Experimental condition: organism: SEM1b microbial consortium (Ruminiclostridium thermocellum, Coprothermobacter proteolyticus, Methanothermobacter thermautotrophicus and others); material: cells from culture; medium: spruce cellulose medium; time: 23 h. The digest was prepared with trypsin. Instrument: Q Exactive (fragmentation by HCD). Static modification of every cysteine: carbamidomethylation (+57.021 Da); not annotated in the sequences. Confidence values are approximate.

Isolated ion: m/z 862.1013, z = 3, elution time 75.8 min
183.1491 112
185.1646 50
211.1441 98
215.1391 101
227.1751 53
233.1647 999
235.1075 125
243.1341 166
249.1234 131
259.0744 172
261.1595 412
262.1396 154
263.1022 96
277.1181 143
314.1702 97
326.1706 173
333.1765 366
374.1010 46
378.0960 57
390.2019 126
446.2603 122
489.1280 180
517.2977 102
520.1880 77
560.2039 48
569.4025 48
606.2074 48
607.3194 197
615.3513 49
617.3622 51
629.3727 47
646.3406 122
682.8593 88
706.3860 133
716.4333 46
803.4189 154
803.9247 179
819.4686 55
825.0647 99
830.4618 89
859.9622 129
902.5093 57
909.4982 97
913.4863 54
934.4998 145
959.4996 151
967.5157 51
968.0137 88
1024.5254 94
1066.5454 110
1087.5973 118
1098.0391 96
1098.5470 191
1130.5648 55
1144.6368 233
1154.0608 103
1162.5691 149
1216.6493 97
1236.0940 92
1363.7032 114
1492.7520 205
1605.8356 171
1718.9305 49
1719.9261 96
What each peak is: 233.1647 [a2+], 261.1595 [b2+], 333.1765 [y3+], 1492.7520 [y13+], 1098.5470 [y19++ M+1], 803.9247 [y14++ M+1], 1605.8356 [y14+], 243.1341 [int LE], 262.1396 [y2+], 803.4189 [y14++], 959.4996 [y9+], 1162.5691 [y20++], 277.1181 [int FE], 249.1234 [int FE-CO], 859.9622 [y15++], 390.2019 [b3+], 646.3406 [y6+], 446.2603 [y4+], 1087.5973 [y10+], 1363.7032 [y12+], 517.2977 [y5+], 215.1391 [int LE-CO], 909.4982 [y16++], 314.1702 [int EAI], 1216.6493 [y11+], 1098.0391 [y19++], 1719.9261 [y15+ M+1], 1024.5254 [y18++], 1236.0940 [y21++], 830.4618 [y8+], 378.0960 [int M(+15.99)DD], 1130.5648 [y20-CH4SO++], 227.1751 [int IL], 1718.9305 [y15+]
Shortlist:
1. LFEM(+15.99)DDVILEFEKEAIEAIADK	0.99
Elemental formula: C116H182N24O40S
Calculated mass: 2583.2666 Da
Precursor mass error: +6.0 ppm
Intensity explained: 66%
Backbone bonds with an ion: 18 of 21
Organism: Acetivibrio thermocellus
Neutral mass: 2583.282 Da
Stretches of unproven order: A15-I16, D21-K22